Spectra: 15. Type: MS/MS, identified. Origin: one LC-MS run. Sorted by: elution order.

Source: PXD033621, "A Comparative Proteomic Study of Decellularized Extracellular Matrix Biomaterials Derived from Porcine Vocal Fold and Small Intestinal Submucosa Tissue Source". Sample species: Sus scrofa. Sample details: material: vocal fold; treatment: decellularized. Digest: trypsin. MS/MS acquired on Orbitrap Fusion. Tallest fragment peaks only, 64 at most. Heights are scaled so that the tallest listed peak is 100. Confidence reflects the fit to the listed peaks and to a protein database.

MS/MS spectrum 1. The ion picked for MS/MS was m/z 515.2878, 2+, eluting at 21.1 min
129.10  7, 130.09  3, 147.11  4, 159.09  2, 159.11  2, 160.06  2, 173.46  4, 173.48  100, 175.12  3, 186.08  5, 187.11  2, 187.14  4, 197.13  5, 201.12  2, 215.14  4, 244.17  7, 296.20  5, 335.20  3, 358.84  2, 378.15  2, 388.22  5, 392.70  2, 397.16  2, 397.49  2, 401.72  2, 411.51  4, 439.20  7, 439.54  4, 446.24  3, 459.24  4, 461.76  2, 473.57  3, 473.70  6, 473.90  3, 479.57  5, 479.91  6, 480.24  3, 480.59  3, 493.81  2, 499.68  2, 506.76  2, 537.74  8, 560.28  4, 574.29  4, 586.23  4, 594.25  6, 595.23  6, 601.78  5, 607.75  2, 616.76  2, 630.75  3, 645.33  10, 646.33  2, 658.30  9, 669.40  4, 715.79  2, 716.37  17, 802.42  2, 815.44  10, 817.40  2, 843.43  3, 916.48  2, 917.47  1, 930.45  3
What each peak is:
ion	m/z
y1	175.12
y4	446.24
y5	574.29
y6	645.33
y7	716.37
y8	815.44
y9	916.48
b2	215.14
b2-H2O	197.13
b3-H2O	296.20
a2	187.14
Peptide: LTVAAQEAAR
P(correct): 99%
Competing matches: none found

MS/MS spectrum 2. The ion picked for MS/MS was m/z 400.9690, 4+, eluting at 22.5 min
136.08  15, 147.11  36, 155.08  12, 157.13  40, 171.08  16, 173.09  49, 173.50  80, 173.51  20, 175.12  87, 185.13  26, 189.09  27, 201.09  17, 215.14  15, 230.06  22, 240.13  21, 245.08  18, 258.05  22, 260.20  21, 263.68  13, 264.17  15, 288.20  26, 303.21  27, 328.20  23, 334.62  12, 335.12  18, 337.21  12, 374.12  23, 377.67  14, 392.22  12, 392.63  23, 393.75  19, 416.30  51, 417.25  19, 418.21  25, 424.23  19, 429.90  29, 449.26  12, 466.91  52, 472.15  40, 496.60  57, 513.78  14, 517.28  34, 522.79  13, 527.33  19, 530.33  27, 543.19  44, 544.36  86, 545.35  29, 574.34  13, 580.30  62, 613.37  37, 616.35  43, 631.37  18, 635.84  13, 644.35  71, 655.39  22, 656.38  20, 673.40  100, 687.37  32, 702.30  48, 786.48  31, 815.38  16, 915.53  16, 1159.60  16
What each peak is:
ion	m/z
y1	175.12
y2	303.21
y3	416.30
y4	544.36
y5	673.40
y5 2+	337.21
y6	786.48
y6 2+	393.75
y7	915.53
y8 2+	522.79
y9	1159.60
y9 2+	580.30
y10 2+	644.35
y10 3+	429.90
y12 3+	496.60
b2	185.13
b7	815.38
y4-NH3	527.33
y4-NH3 2+	264.17
y5-H2O	655.39
y5-H2O 2+	328.20
y7-H2O 2+	449.26
y8-H2O 2+	513.78
a2	157.13
AE-CO internal	173.09
AE internal	201.09
DE internal	245.08
DEE internal	374.12
Peptide: IAEKDEEIEQLKR
P(correct): 99%
Competing matches: none found

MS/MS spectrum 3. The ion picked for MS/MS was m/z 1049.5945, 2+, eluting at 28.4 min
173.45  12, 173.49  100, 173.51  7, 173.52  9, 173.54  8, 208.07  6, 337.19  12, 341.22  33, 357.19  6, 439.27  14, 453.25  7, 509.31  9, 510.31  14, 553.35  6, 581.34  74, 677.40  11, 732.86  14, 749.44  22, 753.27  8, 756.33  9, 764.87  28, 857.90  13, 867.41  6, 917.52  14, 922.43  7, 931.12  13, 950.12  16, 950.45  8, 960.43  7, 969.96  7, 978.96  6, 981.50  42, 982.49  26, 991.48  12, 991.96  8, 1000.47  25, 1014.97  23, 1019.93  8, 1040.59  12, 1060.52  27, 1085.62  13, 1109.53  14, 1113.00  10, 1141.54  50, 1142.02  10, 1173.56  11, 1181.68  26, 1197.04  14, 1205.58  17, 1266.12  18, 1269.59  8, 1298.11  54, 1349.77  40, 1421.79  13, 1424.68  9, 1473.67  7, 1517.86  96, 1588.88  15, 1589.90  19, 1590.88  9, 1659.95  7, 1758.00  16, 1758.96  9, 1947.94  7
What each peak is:
ion	m/z
y3	341.22
y5	509.31
y7	677.40
y13	1181.68
y15	1349.77
y17	1517.86
y18	1588.88
y19	1659.95
b5	439.27
b6	510.31
b7	581.34
b9	749.44
b11	917.52
b13	1085.62
b17	1421.79
b19	1589.90
b21	1758.00
a7	553.35
parent-H2O 2+	1040.59
PAAAAA internal	453.25
Peptide: KPAAAAAPAPAPAPAPAPAPAPPK
P(correct): 90%
Competing matches: none found

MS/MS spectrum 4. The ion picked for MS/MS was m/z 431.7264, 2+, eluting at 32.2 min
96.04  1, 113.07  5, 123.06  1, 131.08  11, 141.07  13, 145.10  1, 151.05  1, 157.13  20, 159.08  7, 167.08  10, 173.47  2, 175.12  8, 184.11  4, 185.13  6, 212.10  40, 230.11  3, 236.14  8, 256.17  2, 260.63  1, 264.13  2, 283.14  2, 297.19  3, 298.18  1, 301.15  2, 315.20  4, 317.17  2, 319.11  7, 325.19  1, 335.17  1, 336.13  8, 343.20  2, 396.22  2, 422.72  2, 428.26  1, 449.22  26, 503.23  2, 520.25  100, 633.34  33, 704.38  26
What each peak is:
ion	m/z
y1	175.12
y2	336.13
y3	449.22
y4	520.25
y4 2+	260.63
y5	633.34
y5 2+	317.17
y6	704.38
b2	159.08
b3	230.11
b4	343.20
y2-NH3	319.11
y4-NH3	503.23
b2-H2O	141.07
b3-H2O	212.10
b4-H2O	325.19
b5-H2O	396.22
a2	131.08
a4	315.20
parent-H2O 2+	422.72
AI-CO internal	157.13
AI internal	185.13
AIA internal	256.17
Peptide: GTAIAIC(+58.01)R
P(correct): 99%
Competing matches: none found

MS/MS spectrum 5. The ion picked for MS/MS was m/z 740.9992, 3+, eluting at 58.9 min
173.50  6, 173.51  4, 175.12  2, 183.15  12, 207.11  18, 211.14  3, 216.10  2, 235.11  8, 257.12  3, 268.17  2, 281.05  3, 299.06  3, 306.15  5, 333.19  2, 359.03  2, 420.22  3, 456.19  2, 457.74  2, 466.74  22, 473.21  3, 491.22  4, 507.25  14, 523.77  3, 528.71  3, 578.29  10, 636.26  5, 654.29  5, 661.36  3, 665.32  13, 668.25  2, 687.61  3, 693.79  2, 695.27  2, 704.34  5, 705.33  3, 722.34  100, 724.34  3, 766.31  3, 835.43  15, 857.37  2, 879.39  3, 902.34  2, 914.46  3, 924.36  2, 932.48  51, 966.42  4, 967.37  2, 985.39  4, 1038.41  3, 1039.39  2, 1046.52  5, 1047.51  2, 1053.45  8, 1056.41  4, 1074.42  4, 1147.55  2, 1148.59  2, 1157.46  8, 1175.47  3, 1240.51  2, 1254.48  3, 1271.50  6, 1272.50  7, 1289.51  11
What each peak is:
ion	m/z
y1	175.12
y3	333.19
y4	420.22
y5	507.25
y6	578.29
y7	665.32
y8	722.34
y9	835.43
y10	932.48
y10 2+	466.74
y11	1046.52
y11 2+	523.77
b2	235.11
b3	306.15
b5	491.22
b6	654.29
b8	902.34
b10	1074.42
b11	1175.47
b12	1289.51
y8-H2O	704.34
y10-H2O	914.46
y10-H2O 2+	457.74
y17-NH3 2+	857.37
b5-H2O	473.21
b10-H2O	1056.41
b11-H2O	1157.46
b12-H2O	1271.50
a2	207.11
PI-CO internal	183.15
PI internal	211.14
TN internal	216.10
AGQ internal	257.12
PIG internal	268.17
b12-H2O iso1	1272.50
Peptide: SFAGQYSC(+58.01)TATNPIGSASSSAR
P(correct): 99%
Competing matches: none found

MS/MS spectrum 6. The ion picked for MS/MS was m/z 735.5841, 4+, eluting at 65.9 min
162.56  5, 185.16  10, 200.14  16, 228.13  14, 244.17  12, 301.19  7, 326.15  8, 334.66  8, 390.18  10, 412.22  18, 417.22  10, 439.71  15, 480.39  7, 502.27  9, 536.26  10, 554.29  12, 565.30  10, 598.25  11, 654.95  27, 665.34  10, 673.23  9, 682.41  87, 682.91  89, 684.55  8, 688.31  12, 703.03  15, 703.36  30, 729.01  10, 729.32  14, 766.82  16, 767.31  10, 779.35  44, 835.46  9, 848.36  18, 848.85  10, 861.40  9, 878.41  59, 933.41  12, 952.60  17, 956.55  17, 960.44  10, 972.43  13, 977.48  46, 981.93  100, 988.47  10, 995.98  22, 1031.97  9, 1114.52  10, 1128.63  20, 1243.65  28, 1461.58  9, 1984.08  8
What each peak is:
ion	m/z
y4	417.22
y9	972.43
y11	1114.52
y14	1461.58
y15 2+	766.82
y16 2+	848.36
y18 2+	933.41
y19 2+	981.93
y19 3+	654.95
b5	536.26
b6 2+	326.15
b7	779.35
b7 2+	390.18
b8	878.41
b8 2+	439.71
b9	977.48
b8-NH3	861.40
QV-CO internal	200.14
QV internal	228.13
PGLYA internal	502.27
Peptide: HVNGQDQVVPGLYAC(+58.01)GEAAC(+58.01)ASVHGANR
P(correct): 90%
Competing matches: none found

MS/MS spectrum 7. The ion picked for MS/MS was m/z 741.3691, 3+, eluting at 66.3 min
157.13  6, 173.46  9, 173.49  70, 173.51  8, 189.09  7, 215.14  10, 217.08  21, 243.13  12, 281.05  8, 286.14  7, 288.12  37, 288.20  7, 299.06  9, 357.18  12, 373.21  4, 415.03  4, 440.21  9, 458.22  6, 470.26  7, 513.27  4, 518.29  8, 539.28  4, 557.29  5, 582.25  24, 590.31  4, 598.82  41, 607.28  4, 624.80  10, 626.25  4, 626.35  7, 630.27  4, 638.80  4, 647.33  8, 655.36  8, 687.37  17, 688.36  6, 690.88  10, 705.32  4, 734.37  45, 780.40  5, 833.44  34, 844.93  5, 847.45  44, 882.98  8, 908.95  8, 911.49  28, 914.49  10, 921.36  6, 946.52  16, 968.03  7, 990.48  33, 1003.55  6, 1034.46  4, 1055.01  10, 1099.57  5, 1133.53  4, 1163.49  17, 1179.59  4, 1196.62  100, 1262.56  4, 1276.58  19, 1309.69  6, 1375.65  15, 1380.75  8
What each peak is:
ion	m/z
y2	288.20
y4	518.29
y5	647.33
y6	734.37
y7	847.45
y8	946.52
y13 2+	780.40
y14 2+	844.93
y15 2+	908.95
y16 2+	990.48
y17 2+	1055.01
b2	243.13
b9	1163.49
b9 2+	582.25
b10	1276.58
b10 2+	638.80
b11	1375.65
a2	215.14
Peptide: IEYQEDRNDLVISETELR
P(correct): 99%
Competing matches: none found

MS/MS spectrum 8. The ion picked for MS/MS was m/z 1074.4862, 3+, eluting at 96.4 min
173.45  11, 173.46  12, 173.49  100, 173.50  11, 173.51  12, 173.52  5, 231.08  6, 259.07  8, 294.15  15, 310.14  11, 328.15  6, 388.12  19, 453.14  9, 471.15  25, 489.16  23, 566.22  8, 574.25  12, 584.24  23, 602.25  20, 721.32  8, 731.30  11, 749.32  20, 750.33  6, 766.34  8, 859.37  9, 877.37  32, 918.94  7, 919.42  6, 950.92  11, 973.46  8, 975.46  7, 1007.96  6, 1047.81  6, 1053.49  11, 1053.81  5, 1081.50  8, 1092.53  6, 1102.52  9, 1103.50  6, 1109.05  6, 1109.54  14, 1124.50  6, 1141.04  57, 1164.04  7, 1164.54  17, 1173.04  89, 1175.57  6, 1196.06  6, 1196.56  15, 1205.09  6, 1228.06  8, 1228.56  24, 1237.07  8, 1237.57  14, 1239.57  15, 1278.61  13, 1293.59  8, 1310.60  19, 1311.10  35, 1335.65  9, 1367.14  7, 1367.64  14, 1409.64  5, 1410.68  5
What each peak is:
ion	m/z
y2	294.15
y8	973.46
y9	1102.52
y10	1239.57
y17 2+	950.92
y20 2+	1124.50
y21 2+	1173.04
y22 2+	1237.07
y23 2+	1310.60
y24 2+	1367.14
b2	259.07
b3	388.12
b4	489.16
b5	602.25
b6	749.32
b7	877.37
y21-CH4SO 2+	1141.04
y21-H2O 2+	1164.04
y21-NH3 2+	1164.54
y22-H2O 2+	1228.06
y22-NH3 2+	1228.56
y23-CH4SO 2+	1278.61
b4-H2O	471.15
b5-H2O	584.24
b6-H2O	731.30
b7-H2O	859.37
a2	231.08
a5	574.25
a6	721.32
PET-H2O internal	310.14
PET internal	328.15
y22 2+ iso1	1237.57
y23 2+ iso1	1311.10
y24 2+ iso1	1367.64
Peptide: C(+58.01)PETLFQPSFIGM(+15.99)ESAGIHETTYNSIM(+15.99)K
P(correct): 90%
Competing matches: none found

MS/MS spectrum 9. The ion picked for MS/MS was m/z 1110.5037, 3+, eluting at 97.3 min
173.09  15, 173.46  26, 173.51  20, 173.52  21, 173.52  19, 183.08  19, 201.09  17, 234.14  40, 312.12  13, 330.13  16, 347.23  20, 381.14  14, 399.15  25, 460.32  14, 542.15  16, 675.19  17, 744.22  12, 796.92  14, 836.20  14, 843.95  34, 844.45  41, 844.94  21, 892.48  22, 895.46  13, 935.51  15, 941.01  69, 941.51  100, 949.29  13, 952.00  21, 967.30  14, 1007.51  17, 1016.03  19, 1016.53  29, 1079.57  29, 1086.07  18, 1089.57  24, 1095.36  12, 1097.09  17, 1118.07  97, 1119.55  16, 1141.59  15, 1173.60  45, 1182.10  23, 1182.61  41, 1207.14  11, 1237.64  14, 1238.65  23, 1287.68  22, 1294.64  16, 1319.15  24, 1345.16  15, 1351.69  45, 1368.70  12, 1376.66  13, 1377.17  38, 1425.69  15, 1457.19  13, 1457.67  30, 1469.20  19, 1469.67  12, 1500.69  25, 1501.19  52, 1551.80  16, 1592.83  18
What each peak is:
ion	m/z
y2	234.14
y3	347.23
y4	460.32
y9	935.51
y11	1079.57
y13	1237.64
y15	1351.69
y17	1551.80
y18 2+	844.94
y19 2+	895.46
y20 2+	952.00
y21 2+	1016.03
y22 2+	1089.57
y23 2+	1118.07
y24 2+	1182.10
y25 2+	1238.65
y26 2+	1319.15
y27 2+	1376.66
y28 2+	1457.19
y29 2+	1500.69
b2	201.09
b3	330.13
b8	967.30
b9	1095.36
y21-NH3 2+	1007.51
y23-CH4SO 2+	1086.07
y24-NH3 2+	1173.60
b2-H2O	183.08
b3-H2O	312.12
b4-H2O	399.15
b6-H2O	675.19
b7-H2O	836.20
b8-H2O	949.29
a2	173.09
y21 2+ iso1	1016.53
y24 2+ iso1	1182.61
y27 2+ iso1	1377.17
y29 2+ iso1	1501.19
Peptide: EAESC(+58.01)DC(+58.01)LQGFQLTHSLGGGTGSGM(+15.99)GTLLISK
P(correct): 99%
Competing matches: none found

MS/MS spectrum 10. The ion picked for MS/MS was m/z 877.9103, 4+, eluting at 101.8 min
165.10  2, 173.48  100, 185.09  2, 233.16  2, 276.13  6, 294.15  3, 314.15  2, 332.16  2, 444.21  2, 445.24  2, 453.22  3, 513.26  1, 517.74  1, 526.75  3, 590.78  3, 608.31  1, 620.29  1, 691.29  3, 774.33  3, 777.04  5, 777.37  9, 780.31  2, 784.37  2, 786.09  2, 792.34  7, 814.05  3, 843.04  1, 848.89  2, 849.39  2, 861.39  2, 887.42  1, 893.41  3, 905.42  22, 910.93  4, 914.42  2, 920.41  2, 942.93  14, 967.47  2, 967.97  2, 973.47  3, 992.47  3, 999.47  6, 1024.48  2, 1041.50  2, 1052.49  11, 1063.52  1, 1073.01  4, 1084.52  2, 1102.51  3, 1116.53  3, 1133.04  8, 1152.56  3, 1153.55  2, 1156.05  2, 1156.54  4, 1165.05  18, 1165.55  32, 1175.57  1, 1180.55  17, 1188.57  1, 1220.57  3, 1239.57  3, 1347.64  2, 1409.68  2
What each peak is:
ion	m/z
y2	294.15
y5	608.31
y8	973.47
y9	1102.51
y10	1239.57
y10 2+	620.29
y12	1409.68
y14 2+	784.37
y15 2+	848.89
y16 2+	914.42
y17 2+	942.93
y18 2+	999.47
y19 2+	1073.01
y20 2+	1116.53
y21 2+	1165.05
y21 3+	777.04
b5	691.29
b6	792.34
b7	905.42
b7 2+	453.22
b8	1052.49
b8 2+	526.75
b9	1180.55
b9 2+	590.78
y10-CH4SO	1175.57
y17-CH4SO 2+	910.93
y18-CH4SO 2+	967.47
y20-CH4SO 2+	1084.52
y21-CH4SO 2+	1133.04
y21-H2O 2+	1156.05
y21-NH3 2+	1156.54
y22-NH3 2+	1220.57
b6-H2O	774.33
b7-H2O	887.42
b7-H2O 2+	444.21
b8-H2O 2+	517.74
PS internal	185.09
FQ internal	276.13
PSF-H2O internal	314.15
PSF internal	332.16
PSFI internal	445.24
y21 3+ iso1	777.37
y15 2+ iso1	849.39
y18-CH4SO 2+ iso1	967.97
y21 2+ iso1	1165.55
Peptide: FRC(+58.01)PETLFQPSFIGMESAGIHETTYNSIM(+15.99)K
P(correct): 99%
Competing matches: none found

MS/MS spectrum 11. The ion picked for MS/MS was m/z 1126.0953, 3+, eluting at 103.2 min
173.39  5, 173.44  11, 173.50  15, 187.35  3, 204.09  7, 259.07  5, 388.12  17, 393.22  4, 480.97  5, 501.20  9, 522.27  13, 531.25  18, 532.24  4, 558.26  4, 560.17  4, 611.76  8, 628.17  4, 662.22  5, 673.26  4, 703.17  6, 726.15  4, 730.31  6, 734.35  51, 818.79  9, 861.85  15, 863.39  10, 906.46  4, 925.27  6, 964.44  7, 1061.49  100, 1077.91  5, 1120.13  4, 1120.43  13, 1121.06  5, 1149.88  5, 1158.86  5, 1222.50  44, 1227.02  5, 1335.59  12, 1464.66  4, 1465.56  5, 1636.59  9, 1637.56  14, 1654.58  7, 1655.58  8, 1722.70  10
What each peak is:
ion	m/z
y3	393.22
y4	522.27
y6	734.35
y7	863.39
y8	964.44
y9	1061.49
y9 2+	531.25
y10	1222.50
y10 2+	611.76
y11	1335.59
y14	1722.70
y14 2+	861.85
b7	925.27
b14	1654.58
b18 2+	1077.91
b14-H2O	1636.59
b14-NH3	1637.56
b14-H2O 2+	818.79
b19-NH3 2+	1149.88
parent-NH3 3+	1120.43
PC(+58.01) internal	259.07
PC(+58.01)E internal	388.12
PC(+58.01)EL internal	501.20
PC(+58.01)ELC(+58.01) internal	662.22
b14 iso1	1655.58
Peptide: QEC(+58.01)C(+58.01)C(+58.01)ALKGEGWGDPC(+58.01)ELC(+58.01)PTEPDEAFR
P(correct): 90%
Competing matches: none found

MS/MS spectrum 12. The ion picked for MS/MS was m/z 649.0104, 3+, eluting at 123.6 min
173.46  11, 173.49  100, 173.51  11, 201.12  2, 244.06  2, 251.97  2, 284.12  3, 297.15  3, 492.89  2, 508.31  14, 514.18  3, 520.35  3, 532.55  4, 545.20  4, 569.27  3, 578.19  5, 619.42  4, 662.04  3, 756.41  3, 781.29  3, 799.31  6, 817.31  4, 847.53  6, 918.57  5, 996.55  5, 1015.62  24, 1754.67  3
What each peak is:
ion	m/z
y4	520.35
y5	619.42
y7	847.53
y8	918.57
y9	1015.62
y9 2+	508.31
b8	817.31
b5-H2O	514.18
b8-H2O	799.31
PAD internal	284.12
Peptide: EGDETPTSIPADIVFIIK
P(correct): 90%
Competing matches: none found

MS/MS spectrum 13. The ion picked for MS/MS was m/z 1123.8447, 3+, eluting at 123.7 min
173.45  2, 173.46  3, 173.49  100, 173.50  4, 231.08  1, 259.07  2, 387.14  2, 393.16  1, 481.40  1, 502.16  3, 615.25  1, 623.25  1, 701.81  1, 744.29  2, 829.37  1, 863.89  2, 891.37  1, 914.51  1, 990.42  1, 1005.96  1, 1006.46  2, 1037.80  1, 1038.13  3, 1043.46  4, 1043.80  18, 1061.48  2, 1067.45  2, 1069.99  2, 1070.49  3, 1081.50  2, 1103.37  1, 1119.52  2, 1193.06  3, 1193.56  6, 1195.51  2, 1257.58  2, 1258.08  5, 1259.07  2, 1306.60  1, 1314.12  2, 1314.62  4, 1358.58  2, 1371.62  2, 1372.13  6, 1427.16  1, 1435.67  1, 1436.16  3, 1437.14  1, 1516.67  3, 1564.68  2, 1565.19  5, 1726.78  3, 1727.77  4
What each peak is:
ion	m/z
y3	393.16
y5	623.25
y9	1067.45
y11	1195.51
y12	1358.58
y16	1726.78
y16 2+	863.89
y18 2+	1005.96
y19 2+	1069.99
y20 2+	1119.52
y21 2+	1193.06
y22 2+	1257.58
y23 2+	1314.12
y24 2+	1371.62
y25 2+	1435.67
y27 2+	1564.68
y27 3+	1043.46
y19-NH3 2+	1061.48
y25-NH3 2+	1427.16
y19 2+ iso1	1070.49
y21 2+ iso1	1193.56
y22 2+ iso1	1258.08
y23 2+ iso1	1314.62
y27 2+ iso1	1565.19
Peptide: AGLPC(+58.01)QDLEFVQFHPTGIYGAGC(+58.01)LITEGC(+58.01)R
P(correct): 90%
Competing matches: none found

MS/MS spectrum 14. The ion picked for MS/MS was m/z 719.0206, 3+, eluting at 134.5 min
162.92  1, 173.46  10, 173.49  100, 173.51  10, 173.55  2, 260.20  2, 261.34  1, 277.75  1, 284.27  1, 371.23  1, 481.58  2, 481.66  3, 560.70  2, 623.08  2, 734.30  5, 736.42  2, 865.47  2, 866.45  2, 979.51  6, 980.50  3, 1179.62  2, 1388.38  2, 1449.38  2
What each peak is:
ion	m/z
y2	260.20
y6	736.42
y7	865.47
y8	979.51
y10	1179.62
b6	734.30
Peptide: TDLEM(+15.99)QIESLNEELAYLK
P(correct): 90%
Competing matches: none found

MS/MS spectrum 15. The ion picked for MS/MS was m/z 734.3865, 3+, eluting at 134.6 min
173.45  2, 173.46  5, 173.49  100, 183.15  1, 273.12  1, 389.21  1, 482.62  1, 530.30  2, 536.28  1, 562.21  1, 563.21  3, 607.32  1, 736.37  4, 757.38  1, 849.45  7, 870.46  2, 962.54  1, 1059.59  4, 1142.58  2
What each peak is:
ion	m/z
y4	389.21
y5	536.28
y6	607.32
y7	736.37
y8	849.45
y9	962.54
y10	1059.59
y10 2+	530.30
b7	757.38
b8	870.46
b11	1142.58
Peptide: GTLEDQIISANPLLEAFGNAK
P(correct): 90%
Competing matches: none found